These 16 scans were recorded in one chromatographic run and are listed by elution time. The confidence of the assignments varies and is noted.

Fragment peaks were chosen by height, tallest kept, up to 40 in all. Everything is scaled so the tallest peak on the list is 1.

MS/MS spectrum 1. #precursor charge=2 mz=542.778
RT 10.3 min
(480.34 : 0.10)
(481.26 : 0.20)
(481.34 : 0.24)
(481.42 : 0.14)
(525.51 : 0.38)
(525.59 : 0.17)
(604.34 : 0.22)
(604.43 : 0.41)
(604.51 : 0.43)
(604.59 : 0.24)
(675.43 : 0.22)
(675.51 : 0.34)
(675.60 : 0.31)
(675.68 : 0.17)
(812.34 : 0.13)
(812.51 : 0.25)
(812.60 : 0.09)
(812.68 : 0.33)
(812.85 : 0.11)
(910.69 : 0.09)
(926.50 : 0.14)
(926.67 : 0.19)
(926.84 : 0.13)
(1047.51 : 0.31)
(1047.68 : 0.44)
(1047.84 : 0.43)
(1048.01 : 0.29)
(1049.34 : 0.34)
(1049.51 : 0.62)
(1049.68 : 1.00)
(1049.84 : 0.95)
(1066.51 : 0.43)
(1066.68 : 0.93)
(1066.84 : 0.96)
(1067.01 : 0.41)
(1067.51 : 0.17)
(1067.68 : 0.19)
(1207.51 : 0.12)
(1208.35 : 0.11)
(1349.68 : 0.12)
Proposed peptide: GTNHAGTTAVR
How sure: 0.90
Other candidates: n/a
Modified residues: none; Theoretical neutral mass: 1083.5421 Da; Precursor neutral mass: 1083.541 Da; Termini: one end was not made by the enzyme
Ion assignments:
mz,ion
604.51,y6
675.51,y7
812.68,y8
926.67,y9
481.34,b5
910.69,b10

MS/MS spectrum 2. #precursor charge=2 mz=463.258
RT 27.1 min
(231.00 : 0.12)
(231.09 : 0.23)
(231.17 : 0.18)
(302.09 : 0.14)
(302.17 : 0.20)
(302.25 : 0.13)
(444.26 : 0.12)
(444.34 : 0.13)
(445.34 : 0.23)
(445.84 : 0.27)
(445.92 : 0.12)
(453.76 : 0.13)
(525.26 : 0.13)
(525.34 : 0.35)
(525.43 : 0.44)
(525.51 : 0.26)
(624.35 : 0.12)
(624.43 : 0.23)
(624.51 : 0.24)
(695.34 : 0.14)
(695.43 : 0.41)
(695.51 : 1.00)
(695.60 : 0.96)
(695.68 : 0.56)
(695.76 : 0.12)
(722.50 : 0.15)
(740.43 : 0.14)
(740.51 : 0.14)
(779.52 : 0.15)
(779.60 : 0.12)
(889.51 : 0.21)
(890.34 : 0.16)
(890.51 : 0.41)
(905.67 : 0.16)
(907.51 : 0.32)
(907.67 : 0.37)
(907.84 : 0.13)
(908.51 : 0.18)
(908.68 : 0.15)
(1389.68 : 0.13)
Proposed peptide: TEAVGAIHK
How sure: 0.75
Other candidates: n/a
Precursor neutral mass: 924.501 Da
Ion assignments:
mz,ion
525.43,y5
624.51,y6
695.51,y7
231.09,b2
302.17,b3
779.52,b8

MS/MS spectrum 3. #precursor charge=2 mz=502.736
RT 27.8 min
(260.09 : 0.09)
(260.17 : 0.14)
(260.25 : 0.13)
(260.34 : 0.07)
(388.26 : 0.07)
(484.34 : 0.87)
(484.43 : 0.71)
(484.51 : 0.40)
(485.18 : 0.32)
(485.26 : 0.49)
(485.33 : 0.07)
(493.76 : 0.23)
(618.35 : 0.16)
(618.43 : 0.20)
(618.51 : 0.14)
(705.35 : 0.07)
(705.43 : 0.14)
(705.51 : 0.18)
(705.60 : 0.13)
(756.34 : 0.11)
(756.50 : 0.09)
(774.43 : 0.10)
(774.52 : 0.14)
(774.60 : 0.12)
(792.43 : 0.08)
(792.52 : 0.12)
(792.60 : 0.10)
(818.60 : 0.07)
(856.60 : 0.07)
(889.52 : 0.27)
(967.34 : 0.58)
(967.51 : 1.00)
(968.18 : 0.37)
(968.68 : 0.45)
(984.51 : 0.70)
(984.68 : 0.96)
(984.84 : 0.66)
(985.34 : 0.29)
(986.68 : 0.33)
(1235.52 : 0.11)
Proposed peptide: DPSSSLNER
How sure: 0.80
Other candidates: n/a
Precursor neutral mass: 1003.457 Da
Ion assignments:
mz,ion
618.43,y5
705.51,y6
792.52,y7
889.52,y8
774.52,y7-H2O
493.76,precursor-H2O²⁺

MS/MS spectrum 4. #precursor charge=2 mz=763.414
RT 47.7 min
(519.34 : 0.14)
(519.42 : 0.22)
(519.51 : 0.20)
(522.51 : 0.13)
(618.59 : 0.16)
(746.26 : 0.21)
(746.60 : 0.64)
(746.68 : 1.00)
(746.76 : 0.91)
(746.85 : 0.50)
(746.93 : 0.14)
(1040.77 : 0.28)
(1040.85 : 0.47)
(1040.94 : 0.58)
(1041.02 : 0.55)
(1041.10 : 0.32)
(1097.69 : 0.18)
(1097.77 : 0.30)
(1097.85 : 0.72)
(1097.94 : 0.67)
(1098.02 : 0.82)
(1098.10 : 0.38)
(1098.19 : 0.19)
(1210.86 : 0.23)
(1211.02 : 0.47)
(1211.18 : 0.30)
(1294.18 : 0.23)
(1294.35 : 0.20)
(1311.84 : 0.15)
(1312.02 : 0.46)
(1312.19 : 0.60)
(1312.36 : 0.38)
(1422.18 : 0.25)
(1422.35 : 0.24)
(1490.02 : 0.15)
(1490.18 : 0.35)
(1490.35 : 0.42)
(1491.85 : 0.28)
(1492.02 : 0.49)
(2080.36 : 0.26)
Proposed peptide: ITTIGPSTHSAEAIK
How sure: 0.70
Other candidates: n/a
Precursor neutral mass: 1524.813 Da
Ion assignments:
mz,ion
618.59,y6
1040.94,y10
1098.02,y11
1211.02,y12
1312.19,y13

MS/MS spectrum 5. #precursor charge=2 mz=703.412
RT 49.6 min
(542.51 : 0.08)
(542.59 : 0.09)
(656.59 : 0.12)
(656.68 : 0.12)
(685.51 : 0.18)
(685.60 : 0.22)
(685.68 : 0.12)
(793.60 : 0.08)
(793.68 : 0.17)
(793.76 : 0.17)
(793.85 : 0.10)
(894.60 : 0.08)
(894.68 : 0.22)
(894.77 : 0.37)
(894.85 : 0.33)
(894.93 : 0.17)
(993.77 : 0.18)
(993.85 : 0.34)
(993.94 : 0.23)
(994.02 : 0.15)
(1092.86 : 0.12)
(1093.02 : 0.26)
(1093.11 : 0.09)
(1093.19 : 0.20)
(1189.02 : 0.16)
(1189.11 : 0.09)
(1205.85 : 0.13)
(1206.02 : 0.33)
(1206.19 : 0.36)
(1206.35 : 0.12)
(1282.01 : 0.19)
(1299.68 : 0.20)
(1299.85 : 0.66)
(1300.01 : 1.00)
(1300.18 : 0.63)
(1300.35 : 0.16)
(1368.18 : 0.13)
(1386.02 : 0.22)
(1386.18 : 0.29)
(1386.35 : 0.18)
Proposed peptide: TVIVVTHNPNIAK
How sure: 0.90
Other candidates: n/a
Modified residues: none; Theoretical neutral mass: 1404.8089 Da; Precursor neutral mass: 1404.809 Da; Termini: one end was not made by the enzyme
Ion assignments:
mz,ion
542.59,y5
656.59,y6
793.76,y7
894.77,y8
993.85,y9
1093.02,y10
1206.19,y11
1189.02,b11

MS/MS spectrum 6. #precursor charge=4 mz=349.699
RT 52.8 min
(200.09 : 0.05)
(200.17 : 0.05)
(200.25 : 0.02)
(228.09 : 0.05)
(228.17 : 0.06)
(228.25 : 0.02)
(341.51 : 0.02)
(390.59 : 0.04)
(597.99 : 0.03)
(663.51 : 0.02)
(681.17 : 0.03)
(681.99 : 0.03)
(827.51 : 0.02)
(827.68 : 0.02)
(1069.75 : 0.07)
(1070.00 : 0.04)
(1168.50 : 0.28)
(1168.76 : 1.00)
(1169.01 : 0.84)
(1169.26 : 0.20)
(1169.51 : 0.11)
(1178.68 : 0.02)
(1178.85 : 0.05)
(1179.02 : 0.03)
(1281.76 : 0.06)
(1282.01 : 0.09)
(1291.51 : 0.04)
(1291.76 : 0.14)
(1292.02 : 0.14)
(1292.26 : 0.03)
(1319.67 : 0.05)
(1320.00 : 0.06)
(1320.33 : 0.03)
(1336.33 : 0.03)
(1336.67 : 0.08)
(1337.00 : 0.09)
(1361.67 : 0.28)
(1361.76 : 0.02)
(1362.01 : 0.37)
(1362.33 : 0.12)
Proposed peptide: unassigned
Precursor neutral mass: 1394.767 Da

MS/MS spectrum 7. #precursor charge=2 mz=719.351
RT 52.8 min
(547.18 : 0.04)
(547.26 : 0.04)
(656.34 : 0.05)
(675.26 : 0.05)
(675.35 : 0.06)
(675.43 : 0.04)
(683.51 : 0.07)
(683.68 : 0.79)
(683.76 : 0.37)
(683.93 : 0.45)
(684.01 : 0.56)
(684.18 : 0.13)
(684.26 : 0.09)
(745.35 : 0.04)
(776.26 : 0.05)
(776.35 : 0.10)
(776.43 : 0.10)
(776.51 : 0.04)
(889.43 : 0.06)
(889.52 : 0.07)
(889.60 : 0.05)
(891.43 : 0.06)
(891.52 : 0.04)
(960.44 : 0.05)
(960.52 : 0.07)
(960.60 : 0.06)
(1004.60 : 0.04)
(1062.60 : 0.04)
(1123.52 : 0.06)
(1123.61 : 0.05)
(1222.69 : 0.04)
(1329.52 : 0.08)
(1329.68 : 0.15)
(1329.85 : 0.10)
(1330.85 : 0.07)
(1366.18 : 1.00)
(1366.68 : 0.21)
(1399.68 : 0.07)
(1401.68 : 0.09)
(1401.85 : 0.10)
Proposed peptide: unidentified
Precursor neutral mass: 1436.687 Da

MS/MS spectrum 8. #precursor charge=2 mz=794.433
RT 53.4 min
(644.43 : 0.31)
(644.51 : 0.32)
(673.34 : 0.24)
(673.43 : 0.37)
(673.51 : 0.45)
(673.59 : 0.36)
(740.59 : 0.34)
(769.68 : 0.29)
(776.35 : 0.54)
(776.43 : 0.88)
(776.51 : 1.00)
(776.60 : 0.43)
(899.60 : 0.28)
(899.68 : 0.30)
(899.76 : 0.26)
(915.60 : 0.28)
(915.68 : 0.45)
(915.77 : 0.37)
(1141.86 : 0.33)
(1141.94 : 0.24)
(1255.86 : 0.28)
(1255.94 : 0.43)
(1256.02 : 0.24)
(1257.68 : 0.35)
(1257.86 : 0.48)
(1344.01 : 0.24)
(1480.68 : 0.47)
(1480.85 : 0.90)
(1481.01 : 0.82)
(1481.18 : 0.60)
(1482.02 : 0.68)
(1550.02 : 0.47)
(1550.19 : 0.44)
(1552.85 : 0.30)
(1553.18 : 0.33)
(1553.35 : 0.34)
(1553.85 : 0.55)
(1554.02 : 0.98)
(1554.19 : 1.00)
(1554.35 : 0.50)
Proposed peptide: [+57.0215]-KFNNQIINNNLAK
How sure: 0.30
Other candidates: K[+57.0215]FNNQIINNNLAK - 0.05
Too few site-determining ions to place the modification firmly.
Precursor neutral mass: 1586.851 Da
Ion assignments under the best match:
mz,ion
673.51,y6
899.68,y8
1141.86,y10
1255.94,y11
915.68,b7
1257.86,b10
769.68,y7-NH3

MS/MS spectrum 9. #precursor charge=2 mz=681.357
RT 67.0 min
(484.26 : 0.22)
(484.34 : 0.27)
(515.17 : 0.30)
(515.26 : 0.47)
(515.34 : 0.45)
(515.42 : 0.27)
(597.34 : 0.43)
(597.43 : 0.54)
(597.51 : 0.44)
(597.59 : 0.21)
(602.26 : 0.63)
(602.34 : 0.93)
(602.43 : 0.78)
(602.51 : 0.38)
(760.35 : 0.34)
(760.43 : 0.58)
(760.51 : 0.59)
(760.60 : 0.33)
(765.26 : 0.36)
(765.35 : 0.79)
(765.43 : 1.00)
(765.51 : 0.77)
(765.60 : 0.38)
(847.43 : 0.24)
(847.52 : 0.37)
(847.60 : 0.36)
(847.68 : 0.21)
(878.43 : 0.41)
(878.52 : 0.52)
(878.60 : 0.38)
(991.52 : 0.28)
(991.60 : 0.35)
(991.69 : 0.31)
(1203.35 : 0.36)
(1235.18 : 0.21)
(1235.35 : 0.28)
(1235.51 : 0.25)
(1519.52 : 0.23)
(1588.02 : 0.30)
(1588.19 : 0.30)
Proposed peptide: ADAILLYSPENR
How sure: 0.90
Other candidates: n/a
Modified residues: none; Theoretical neutral mass: 1360.6987 Da; Precursor neutral mass: 1360.699 Da; Termini: one end was not made by the enzyme
Ion assignments:
mz,ion
515.26,y4
602.34,y5
765.43,y6
878.52,y7
991.60,y8
484.34,b5
597.43,b6
760.51,b7
847.52,b8

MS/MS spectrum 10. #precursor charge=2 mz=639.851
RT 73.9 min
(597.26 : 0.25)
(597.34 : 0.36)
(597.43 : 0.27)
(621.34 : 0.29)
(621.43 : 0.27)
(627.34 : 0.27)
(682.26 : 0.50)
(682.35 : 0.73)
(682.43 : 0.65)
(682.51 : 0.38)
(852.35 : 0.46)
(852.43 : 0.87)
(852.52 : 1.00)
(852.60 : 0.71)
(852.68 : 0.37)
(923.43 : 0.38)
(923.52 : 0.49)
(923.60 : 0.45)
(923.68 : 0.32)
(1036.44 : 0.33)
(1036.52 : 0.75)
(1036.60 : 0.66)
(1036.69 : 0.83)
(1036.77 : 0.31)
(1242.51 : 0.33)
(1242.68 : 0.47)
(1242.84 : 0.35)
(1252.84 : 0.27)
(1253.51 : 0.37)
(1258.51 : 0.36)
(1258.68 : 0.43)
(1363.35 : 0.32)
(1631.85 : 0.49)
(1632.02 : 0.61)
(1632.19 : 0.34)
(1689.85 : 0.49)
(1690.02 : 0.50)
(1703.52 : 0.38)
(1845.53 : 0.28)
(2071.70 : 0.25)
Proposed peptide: IELAGISDVYAK
How sure: 0.85
Other candidates: n/a
Modified residues: none; Theoretical neutral mass: 1277.6867 Da; Precursor neutral mass: 1277.687 Da; Termini: one end was not made by the enzyme
Ion assignments:
mz,ion
682.35,y6
852.52,y8
923.52,y9
1036.69,y10
597.34,b6

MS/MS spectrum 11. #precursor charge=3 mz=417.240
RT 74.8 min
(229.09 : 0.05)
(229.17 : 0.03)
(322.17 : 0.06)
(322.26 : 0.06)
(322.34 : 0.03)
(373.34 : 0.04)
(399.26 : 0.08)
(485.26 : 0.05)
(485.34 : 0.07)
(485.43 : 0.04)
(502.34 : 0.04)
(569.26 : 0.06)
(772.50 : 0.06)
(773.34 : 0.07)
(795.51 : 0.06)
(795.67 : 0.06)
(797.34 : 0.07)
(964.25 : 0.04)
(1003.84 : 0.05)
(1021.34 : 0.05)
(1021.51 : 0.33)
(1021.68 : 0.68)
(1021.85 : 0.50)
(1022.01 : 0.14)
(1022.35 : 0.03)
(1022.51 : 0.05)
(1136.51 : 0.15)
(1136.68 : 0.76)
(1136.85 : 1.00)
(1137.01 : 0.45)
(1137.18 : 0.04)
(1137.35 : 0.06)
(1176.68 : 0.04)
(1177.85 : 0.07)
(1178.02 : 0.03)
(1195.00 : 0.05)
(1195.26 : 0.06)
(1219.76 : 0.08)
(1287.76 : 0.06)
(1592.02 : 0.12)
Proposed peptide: unknown
Precursor neutral mass: 1248.698 Da

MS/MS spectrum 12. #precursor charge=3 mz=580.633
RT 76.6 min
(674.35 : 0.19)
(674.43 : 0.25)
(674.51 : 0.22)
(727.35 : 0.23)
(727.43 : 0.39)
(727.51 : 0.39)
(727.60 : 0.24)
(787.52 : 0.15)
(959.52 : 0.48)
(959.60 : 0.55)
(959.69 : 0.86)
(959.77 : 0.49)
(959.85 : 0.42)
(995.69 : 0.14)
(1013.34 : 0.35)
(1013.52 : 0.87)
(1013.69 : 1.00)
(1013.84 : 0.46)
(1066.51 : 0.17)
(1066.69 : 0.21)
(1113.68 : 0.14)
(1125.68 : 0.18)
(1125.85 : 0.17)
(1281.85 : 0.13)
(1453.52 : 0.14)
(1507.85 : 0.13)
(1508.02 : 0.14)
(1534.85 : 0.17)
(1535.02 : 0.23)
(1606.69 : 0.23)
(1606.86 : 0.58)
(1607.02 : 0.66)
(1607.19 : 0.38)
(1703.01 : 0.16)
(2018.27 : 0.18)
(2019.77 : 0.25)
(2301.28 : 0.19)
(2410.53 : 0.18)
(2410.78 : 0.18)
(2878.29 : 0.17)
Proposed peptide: VHFELTPELSKPEVD
How sure: 0.75
Other candidates: n/a
Precursor neutral mass: 1738.877 Da
Ion assignments:
mz,ion
674.43,y6
787.52,y7
1013.69,y9
727.43,b6
1066.69,b9
1281.85,b11
1508.02,b13
1607.02,b14
995.69,y9-H2O
1125.68,a10

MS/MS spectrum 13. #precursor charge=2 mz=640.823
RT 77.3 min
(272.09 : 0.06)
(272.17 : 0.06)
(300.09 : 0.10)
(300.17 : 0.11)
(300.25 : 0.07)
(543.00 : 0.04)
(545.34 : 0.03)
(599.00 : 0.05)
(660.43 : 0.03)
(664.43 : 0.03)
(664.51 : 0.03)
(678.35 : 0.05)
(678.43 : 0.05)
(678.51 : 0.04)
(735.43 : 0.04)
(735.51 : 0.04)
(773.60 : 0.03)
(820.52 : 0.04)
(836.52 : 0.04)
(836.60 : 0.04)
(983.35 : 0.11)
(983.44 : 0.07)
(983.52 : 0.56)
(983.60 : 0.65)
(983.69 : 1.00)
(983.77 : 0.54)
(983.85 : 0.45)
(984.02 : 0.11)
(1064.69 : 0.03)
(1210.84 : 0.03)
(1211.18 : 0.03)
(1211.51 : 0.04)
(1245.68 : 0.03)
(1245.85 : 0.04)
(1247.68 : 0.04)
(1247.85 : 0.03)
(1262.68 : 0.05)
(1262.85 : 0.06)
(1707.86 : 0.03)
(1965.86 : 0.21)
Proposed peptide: SEDLTAFLQEK
How sure: 0.65
Other candidates: n/a
Precursor neutral mass: 1279.631 Da
Ion assignments:
mz,ion
664.43,y5
735.43,y6
836.52,y7
1064.69,y9

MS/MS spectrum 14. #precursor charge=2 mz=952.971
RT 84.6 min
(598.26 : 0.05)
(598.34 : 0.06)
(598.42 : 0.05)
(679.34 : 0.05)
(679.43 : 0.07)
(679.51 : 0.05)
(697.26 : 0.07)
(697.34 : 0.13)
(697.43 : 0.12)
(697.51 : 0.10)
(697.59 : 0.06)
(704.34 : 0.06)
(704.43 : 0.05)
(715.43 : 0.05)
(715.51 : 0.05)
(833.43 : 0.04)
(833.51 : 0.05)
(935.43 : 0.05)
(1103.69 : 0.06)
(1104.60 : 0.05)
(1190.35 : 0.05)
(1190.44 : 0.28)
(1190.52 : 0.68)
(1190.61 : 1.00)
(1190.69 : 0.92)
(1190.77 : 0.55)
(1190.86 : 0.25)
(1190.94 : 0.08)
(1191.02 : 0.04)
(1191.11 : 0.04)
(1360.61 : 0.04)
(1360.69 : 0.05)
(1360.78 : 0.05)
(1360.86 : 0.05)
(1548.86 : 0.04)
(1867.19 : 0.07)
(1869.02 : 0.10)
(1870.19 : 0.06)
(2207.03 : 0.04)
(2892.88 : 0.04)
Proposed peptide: VSVATSGIPFLENDDANR
How sure: 0.90
Other candidates: n/a
Modified residues: none; Theoretical neutral mass: 1903.9276 Da; Precursor neutral mass: 1903.927 Da; Termini: one end was not made by the enzyme
Ion assignments:
mz,ion
704.34,y6
833.51,y7
1190.61,y10
1360.78,y12
1548.86,y14
715.43,b8
697.34,b8-H2O

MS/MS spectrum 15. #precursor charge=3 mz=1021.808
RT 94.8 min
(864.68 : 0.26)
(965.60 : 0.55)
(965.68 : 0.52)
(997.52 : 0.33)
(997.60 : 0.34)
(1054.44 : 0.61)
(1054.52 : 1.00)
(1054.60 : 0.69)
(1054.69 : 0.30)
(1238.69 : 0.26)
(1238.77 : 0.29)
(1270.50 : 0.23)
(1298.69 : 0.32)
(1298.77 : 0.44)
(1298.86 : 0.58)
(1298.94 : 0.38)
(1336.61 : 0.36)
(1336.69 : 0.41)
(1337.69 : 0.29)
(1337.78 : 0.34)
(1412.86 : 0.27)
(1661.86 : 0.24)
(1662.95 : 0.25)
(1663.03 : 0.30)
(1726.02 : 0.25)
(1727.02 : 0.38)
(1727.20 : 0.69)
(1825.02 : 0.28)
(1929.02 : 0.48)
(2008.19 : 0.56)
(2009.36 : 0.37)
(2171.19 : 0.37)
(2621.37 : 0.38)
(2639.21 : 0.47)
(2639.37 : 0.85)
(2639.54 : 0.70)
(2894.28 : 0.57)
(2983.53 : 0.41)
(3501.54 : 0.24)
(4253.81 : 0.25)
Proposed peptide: AIVTNDFMQTTNPDIYAIGDC[+57.0215]AQVYNK selected as M+1
How sure: 0.20
Other candidates: AIVTNDFMQTTN[+0.9840]PDIYAIGDC[+57.0215]AQVYNK - 0.20; AIVTN[+0.9840]DFMQTTNPDIYAIGDC[+57.0215]AQVYNK - 0.20; AIVTNDFMQ[+0.9840]TTNPDIYAIGDC[+57.0215]AQVYNK - 0.15
Precursor neutral mass: 3062.402 Da (M+1 peak)
Ion assignments under the best match:
mz,ion
997.60,y8
1054.52,y9
1238.77,y11
1727.20,y15
2171.19,y19
1336.69,b12
1661.86,b15
1825.02,b16
1270.50,b23²⁺
2639.37,b24
2621.37,b24-H2O
1337.69,b12 M+1
1662.95,b15 M+1

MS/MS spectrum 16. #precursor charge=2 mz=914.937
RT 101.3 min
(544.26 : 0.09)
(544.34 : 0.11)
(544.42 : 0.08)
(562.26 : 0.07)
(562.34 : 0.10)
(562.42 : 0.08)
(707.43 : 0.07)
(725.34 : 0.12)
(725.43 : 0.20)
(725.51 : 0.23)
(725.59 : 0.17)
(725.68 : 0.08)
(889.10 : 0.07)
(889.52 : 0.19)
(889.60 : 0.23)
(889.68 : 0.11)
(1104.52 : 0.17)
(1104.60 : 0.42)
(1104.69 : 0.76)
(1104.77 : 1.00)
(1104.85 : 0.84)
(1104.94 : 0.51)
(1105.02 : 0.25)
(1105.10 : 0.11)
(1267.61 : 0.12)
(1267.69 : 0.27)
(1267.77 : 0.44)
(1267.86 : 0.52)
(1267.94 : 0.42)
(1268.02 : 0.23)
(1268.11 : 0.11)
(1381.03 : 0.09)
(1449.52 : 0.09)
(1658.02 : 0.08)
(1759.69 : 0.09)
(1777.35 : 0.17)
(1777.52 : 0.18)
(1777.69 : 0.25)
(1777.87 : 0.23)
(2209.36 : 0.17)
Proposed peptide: EGDFLYPN[+0.9840]FVEEIQK
How sure: 0.30
Other candidates: EGDFLYPNFVEEIQ[+0.9840]K - 0.25
Too few site-determining ions to place the modification firmly.
Precursor neutral mass: 1827.859 Da
Ion assignments under the best match:
mz,ion
1104.77,y9
1267.86,y10
1381.03,y11
562.34,b5
725.51,b6
544.34,b5-H2O
707.43,b6-H2O

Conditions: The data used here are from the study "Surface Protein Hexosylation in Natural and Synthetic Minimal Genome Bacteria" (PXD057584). Species listed for the study: Mycoplasmoides genitalium G37 and Mycoplasma mycoides subsp. capri str. GM12. Digestion protease: trypsin. Mass spectrometer: LTQ Orbitrap Velos Pro. Expect fragment mass errors of up to 0.5 m/z.